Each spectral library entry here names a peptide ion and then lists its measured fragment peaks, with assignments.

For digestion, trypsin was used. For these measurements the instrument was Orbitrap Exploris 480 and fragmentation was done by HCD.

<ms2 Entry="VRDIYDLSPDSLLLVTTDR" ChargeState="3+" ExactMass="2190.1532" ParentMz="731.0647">
<data>
  <pt mz="120.082" h="4"/>
  <pt mz="129.103" h="7"/>
  <pt mz="136.077" h="9" assignment="Y immonium"/>
  <pt mz="158.093" h="4" assignment="y1-NH3+"/>
  <pt mz="173.130" h="4" assignment="int(LS-CO)"/>
  <pt mz="175.120" h="21" assignment="y1+"/>
  <pt mz="185.093" h="4" assignment="int(SP)"/>
  <pt mz="199.183" h="5" assignment="int(LL-CO)"/>
  <pt mz="201.125" h="9" assignment="int(LS)"/>
  <pt mz="213.088" h="19" assignment="int(PD)"/>
  <pt mz="227.178" h="6" assignment="int(LL)"/>
  <pt mz="282.109" h="17" assignment="int(SPD-H2O)"/>
  <pt mz="290.147" h="6" assignment="y2+"/>
  <pt mz="300.120" h="23" assignment="int(SPD)"/>
  <pt mz="316.154" h="4" assignment="int(DLS)"/>
  <pt mz="367.202" h="4"/>
  <pt mz="369.144" h="4"/>
  <pt mz="385.214" h="5"/>
  <pt mz="387.150" h="4" assignment="int(SPDS)"/>
  <pt mz="391.195" h="15" assignment="y3+"/>
  <pt mz="395.193" h="7"/>
  <pt mz="413.205" h="7" assignment="int(DLSP)"/>
  <pt mz="481.754" h="5" assignment="b8++"/>
  <pt mz="482.236" h="3"/>
  <pt mz="484.294" h="4" assignment="b4+"/>
  <pt mz="492.244" h="60" assignment="y4+"/>
  <pt mz="498.293" h="5"/>
  <pt mz="526.287" h="4" assignment="int(PDSLL)"/>
  <pt mz="578.785" h="3" assignment="b10-H2O++"/>
  <pt mz="588.296" h="4"/>
  <pt mz="591.313" h="88" assignment="y5+"/>
  <pt mz="615.344" h="9" assignment="y11++"/>
  <pt mz="622.303" h="10" assignment="b11-H2O++"/>
  <pt mz="631.309" h="18" assignment="b11++"/>
  <pt mz="647.356" h="6" assignment="b5+"/>
  <pt mz="673.859" h="4"/>
  <pt mz="678.839" h="10" assignment="b12-H2O++"/>
  <pt mz="685.382" h="3"/>
  <pt mz="687.853" h="6" assignment="b12++"/>
  <pt mz="688.361" h="8" assignment="b12++ 13C"/>
  <pt mz="704.398" h="100" assignment="y6+"/>
  <pt mz="704.554" h="5"/>
  <pt mz="744.391" h="4" assignment="b13++"/>
  <pt mz="762.384" h="43" assignment="b6+"/>
  <pt mz="764.401" h="5" assignment="y14-NH3++"/>
  <pt mz="817.482" h="63" assignment="y7+"/>
  <pt mz="875.468" h="32" assignment="b7+"/>
  <pt mz="930.567" h="6" assignment="y8+"/>
  <pt mz="932.491" h="4"/>
  <pt mz="934.511" h="10"/>
  <pt mz="944.491" h="16" assignment="b8-H2O+"/>
  <pt mz="962.498" h="77" assignment="b8+"/>
  <pt mz="1017.595" h="12" assignment="y9+"/>
  <pt mz="1030.566" h="4"/>
  <pt mz="1132.618" h="7" assignment="y10+"/>
  <pt mz="1174.586" h="9" assignment="b10+"/>
  <pt mz="1229.684" h="22" assignment="y11+"/>
  <pt mz="1243.599" h="17" assignment="b11-H2O+"/>
  <pt mz="1261.610" h="13" assignment="b11+"/>
  <pt mz="1346.713" h="4"/>
  <pt mz="1374.694" h="18" assignment="b12+"/>
  <pt mz="1376.726" h="4"/>
  <pt mz="1487.784" h="7" assignment="b13+"/>
  <pt mz="1488.768" h="5"/>
</data>
</ms2>
Conf.: 99%

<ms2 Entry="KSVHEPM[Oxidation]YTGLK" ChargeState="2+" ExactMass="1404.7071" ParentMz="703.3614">
<data>
  <pt mz="110.072" h="7" assignment="H immonium"/>
  <pt mz="129.103" h="33" assignment="y1-H2O+"/>
  <pt mz="130.087" h="9" assignment="y1-NH3+"/>
  <pt mz="136.077" h="15" assignment="Y immonium"/>
  <pt mz="147.114" h="24" assignment="y1+"/>
  <pt mz="175.120" h="10"/>
  <pt mz="267.111" h="9"/>
  <pt mz="278.117" h="5"/>
  <pt mz="279.185" h="8"/>
  <pt mz="288.203" h="7"/>
  <pt mz="308.127" h="8"/>
  <pt mz="315.207" h="5" assignment="b3+"/>
  <pt mz="317.221" h="13" assignment="y3+"/>
  <pt mz="366.176" h="5"/>
  <pt mz="418.269" h="9" assignment="y4+"/>
  <pt mz="422.172" h="9"/>
  <pt mz="424.274" h="6"/>
  <pt mz="428.218" h="15"/>
  <pt mz="452.266" h="15" assignment="b4+"/>
  <pt mz="493.744" h="14"/>
  <pt mz="514.257" h="5"/>
  <pt mz="533.276" h="7"/>
  <pt mz="542.268" h="5"/>
  <pt mz="546.264" h="9" assignment="y9++"/>
  <pt mz="546.768" h="12" assignment="y9++ 13C"/>
  <pt mz="547.280" h="8"/>
  <pt mz="550.767" h="15"/>
  <pt mz="574.781" h="5"/>
  <pt mz="575.288" h="6"/>
  <pt mz="581.309" h="31" assignment="b5+"/>
  <pt mz="588.331" h="5"/>
  <pt mz="590.298" h="10"/>
  <pt mz="596.307" h="7"/>
  <pt mz="598.312" h="5"/>
  <pt mz="607.318" h="6" assignment="y11-CH4SO++"/>
  <pt mz="630.312" h="6" assignment="b11++"/>
  <pt mz="632.299" h="7"/>
  <pt mz="639.319" h="11" assignment="y11++"/>
  <pt mz="646.299" h="35"/>
  <pt mz="662.362" h="8"/>
  <pt mz="662.863" h="11"/>
  <pt mz="663.354" h="9"/>
  <pt mz="671.365" h="67" assignment="parent-CH4SO++"/>
  <pt mz="671.867" h="100" assignment="parent-CH4SO++ 13C"/>
  <pt mz="675.386" h="39"/>
  <pt mz="685.369" h="13"/>
  <pt mz="686.351" h="18"/>
  <pt mz="694.363" h="8" assignment="parent-H2O++"/>
  <pt mz="694.860" h="15" assignment="parent-NH3++"/>
  <pt mz="695.350" h="12"/>
  <pt mz="695.824" h="8"/>
  <pt mz="761.424" h="29" assignment="y7-CH4SO+"/>
  <pt mz="774.400" h="15"/>
  <pt mz="825.421" h="35" assignment="y7+"/>
  <pt mz="890.467" h="10" assignment="y8-CH4SO+"/>
  <pt mz="891.492" h="5"/>
  <pt mz="954.473" h="11" assignment="y8+"/>
  <pt mz="986.484" h="38"/>
  <pt mz="1027.528" h="8" assignment="y9-CH4SO+"/>
  <pt mz="1083.515" h="7"/>
  <pt mz="1091.534" h="13" assignment="y9+"/>
  <pt mz="1100.514" h="5"/>
  <pt mz="1119.518" h="5"/>
  <pt mz="1195.635" h="7"/>
</data>
</ms2>
Conf.: 90%